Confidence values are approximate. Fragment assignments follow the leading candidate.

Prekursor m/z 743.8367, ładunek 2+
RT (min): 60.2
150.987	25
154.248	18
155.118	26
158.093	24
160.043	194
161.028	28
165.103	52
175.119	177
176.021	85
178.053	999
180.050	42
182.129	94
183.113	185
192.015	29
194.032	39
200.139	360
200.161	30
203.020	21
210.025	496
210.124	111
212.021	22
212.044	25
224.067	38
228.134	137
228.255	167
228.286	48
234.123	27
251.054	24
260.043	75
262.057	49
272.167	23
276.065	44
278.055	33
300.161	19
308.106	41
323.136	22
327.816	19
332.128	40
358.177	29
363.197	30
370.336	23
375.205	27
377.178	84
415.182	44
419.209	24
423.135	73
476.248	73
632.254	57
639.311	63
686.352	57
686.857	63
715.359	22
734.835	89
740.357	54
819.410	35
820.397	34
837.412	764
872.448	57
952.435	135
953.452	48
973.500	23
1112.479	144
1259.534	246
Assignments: {"158.093": "y1-NH3", "175.119": "y1", "200.139": "a2", "210.124": "b2-H2O", "228.134": "b2", "276.065": "C[Carbamidomethyl]D internal", "308.106": "FC[Carbamidomethyl] internal", "358.177": "b3-NH3", "375.205": "b3", "377.178": "y3", "419.209": "y7++", "423.135": "FC[Carbamidomethyl]D internal", "476.248": "y4", "632.254": "b5-H2O", "639.311": "y5", "734.835": "precursor-H2O++", "740.357": "y6", "819.410": "y7-H2O", "837.412": "y7", "952.435": "y8", "1112.479": "y9", "1259.534": "y10"}
Ranking:
- QVFC[Carbamidomethyl]DPTYVSDR [confident, 99%]
Elemental formula: C64H95N17O22S; Intensity explained: 45%; Neutral mass: 1485.659 Da; Residues the ladder does not order: Q1-V2, S10-D11

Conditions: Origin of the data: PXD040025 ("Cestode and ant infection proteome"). Sample source (organism): Temnothorax nylanderi. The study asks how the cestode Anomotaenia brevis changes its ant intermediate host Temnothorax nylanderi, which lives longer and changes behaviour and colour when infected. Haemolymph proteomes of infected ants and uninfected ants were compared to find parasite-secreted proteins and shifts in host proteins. Proteins were cut into peptides with trypsin. Which instrument and fragmentation? Q Exactive HF and HCD.